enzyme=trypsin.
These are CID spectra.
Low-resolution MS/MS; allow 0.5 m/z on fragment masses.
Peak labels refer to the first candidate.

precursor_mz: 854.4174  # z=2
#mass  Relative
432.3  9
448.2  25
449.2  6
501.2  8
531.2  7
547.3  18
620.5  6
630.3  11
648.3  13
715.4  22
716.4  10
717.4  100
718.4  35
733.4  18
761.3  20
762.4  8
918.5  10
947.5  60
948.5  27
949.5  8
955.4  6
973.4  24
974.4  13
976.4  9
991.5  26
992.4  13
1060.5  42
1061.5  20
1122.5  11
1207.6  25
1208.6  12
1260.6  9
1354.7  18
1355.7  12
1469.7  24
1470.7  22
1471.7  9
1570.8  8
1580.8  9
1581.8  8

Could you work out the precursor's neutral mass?
1706.820 Da, where the mass equals 2 times (m/z − 1.00728).

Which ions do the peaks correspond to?
| m/z | ion |
|---|---|
| 620.5 | y6+ |
| 717.4 | y7+ +P |
| 947.5 | y9+ +TE |
| 1060.5 | y10+ +L |
| 531.2 | y10++ |
| 1207.6 | y11+ +F |
| 1354.7 | y12+ +F |
| 1469.7 | y13+ +D |
| 1570.8 | y14+ +T |
| 501.2 | b4+ |
| 648.3 | b5+ +F |
| 761.3 | b6+ +L |
| 991.5 | b8+ +TE |
| 630.3 | b5-H2O+ |
| 973.4 | b8-H2O+ |
| 733.4 | a6+ |
| 718.4 | y7+ iso1 |
| 762.4 | b6+ iso1 |
| 948.5 | y9+ iso1 |
| 974.4 | b8-H2O+ iso1 |
| 992.4 | b8+ iso1 |
| 1061.5 | y10+ iso1 |
| 1208.6 | y11+ iso1 |
| 1355.7 | y12+ iso1 |
| 1470.7 | y13+ iso1 |

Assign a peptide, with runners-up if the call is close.
HTDFFLTEPSSSALR
How sure: 99%

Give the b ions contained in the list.
b4, b5, b6 and b8.

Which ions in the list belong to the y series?
y6, y7, y9, y10, y11, y12, y13 and y14.

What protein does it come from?
Glutathionylspermidine synthase pre-ATP-grasp-like domain-containing protein (Bd3526, Q6MHL5, Bdellovibrio bacteriovorus), residues 206 to 220.

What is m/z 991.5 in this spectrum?
At m/z 991.5: b8+, corresponding to the first 8 residues (HTDFFLTE), charge 1+.